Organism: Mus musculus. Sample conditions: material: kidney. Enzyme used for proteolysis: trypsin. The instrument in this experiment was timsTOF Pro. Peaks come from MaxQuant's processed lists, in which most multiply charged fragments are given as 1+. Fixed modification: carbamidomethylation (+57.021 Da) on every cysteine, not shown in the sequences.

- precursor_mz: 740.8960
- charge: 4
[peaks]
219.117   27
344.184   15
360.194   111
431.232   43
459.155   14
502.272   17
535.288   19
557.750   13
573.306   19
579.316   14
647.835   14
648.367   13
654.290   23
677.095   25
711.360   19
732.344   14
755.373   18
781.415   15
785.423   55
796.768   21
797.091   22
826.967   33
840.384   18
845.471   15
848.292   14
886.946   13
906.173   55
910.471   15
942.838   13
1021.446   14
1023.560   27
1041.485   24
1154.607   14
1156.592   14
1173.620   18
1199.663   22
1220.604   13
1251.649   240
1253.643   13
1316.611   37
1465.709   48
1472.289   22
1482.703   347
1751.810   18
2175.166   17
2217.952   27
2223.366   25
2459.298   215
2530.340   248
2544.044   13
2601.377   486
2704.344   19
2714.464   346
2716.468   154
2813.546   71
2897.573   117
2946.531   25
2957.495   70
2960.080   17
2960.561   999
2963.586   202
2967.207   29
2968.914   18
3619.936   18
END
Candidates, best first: {"M[+15.9949]VLAAAGGVEHQQLLDLAQK[+86.0368]HLSSVSR": "75%"}
What each peak is: 535.288: y5; 648.367: y6; 785.423: y7; 826.967: y14^2; 1023.560: y17^2; 2175.166: y18; 796.768: y21^3; 2459.298: y22; 2530.340: y23; 2601.377: y24; 2714.464: y25; 2813.546: y26; 360.194: b3; 431.232: b4; 502.272: b5; 573.306: b6; 711.360: b14^2; 219.117: a2; 2960.561: precursor